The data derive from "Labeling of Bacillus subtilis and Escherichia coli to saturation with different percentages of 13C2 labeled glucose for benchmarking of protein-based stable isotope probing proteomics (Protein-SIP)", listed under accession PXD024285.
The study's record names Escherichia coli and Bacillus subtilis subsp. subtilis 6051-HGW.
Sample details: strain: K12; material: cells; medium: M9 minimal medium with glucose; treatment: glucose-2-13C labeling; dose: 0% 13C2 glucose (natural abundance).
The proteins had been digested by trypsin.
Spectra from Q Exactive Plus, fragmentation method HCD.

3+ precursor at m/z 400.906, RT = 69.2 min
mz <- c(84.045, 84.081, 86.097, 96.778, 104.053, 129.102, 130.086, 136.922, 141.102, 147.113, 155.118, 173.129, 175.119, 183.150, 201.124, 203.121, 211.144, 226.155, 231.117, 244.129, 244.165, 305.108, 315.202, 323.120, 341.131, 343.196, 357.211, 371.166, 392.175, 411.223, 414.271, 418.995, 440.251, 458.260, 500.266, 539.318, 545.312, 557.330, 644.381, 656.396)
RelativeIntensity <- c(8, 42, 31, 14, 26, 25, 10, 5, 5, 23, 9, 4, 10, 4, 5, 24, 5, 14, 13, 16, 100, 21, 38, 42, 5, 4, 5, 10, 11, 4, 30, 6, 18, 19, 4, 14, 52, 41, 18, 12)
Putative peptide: KDITVVMVAPK
ID confidence: high
Elemental formula: C54H97N13O15S | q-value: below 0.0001 | Taxon: Escherichia coli | Observed mass: 1199.696 Da | Order not fixed by the main ion series: K1-D2
Fragment assignments: immonium K-17 (84.08) | immonium L/I (86.10) | immonium M (104.05) | y(1)-18 (129.10) | y(1)-17 (130.09) | y(1) (147.11) | int TV-28 (173.13) | int TV (201.12) | int VM-28 (203.12) | y(2)-18 (226.16) | int VM (231.12) | b(2) (244.13) | y(2) (244.17) | y(3) (315.20) | b(3) (357.21) | y(4) (414.27) | b(4)-18 (440.25) | b(4) (458.26) | b(5)-18 (539.32) | y(5) (545.31) | b(5) (557.33) | y(6) (644.38) | b(6) (656.40)